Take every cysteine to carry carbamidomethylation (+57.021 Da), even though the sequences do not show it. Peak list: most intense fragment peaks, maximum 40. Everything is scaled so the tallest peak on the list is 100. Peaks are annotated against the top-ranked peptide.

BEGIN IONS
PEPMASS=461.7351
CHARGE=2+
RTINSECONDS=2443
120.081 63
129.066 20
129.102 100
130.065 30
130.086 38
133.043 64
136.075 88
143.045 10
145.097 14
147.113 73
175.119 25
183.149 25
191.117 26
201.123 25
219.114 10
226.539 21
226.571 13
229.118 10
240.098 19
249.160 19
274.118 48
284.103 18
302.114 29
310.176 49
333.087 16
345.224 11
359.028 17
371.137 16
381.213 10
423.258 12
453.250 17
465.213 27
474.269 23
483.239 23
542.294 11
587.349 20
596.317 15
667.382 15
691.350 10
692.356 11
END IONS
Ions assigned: none
Top hit: no peptide assigned

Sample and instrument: The specimen is from Fervidobacterium pennivorans DSM 9078. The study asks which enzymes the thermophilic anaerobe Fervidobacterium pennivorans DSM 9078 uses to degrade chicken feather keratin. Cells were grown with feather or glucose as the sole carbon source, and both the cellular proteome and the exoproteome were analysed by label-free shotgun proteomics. Sample conditions: strain: DSM 9078; genome: CP003260. The proteins were cleaved with trypsin. Instrument | Orbitrap Exploris 480.